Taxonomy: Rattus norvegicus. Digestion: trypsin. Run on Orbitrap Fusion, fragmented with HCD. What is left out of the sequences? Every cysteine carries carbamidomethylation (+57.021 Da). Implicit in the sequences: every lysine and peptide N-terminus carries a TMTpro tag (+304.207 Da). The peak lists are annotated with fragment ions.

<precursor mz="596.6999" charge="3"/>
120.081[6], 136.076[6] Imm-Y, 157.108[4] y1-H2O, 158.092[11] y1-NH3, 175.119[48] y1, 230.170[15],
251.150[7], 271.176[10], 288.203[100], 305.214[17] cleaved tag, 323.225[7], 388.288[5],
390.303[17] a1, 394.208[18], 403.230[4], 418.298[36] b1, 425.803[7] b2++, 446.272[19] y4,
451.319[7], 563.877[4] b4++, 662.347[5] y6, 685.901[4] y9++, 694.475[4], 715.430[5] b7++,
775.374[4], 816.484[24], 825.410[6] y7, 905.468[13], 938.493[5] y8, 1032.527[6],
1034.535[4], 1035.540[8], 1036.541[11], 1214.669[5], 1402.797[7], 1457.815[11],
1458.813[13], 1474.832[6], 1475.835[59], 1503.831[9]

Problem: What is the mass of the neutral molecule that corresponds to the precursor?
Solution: M = (m/z − 1.00728) × 3 = 1787.078 Da.

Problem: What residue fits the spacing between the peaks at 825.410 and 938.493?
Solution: The two peaks differ by 113.083; this matches leucine or isoleucine (L/I), residue mass 113.084.

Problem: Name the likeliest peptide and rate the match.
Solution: IKLYSESLAR - strong

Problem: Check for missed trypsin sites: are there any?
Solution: 1, namely after K2.

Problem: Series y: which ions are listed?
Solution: y1, y4, y6, y7, y8 and y9.

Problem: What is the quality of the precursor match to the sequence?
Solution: Theory gives m/z 596.7007; the error is then -1.3 ppm.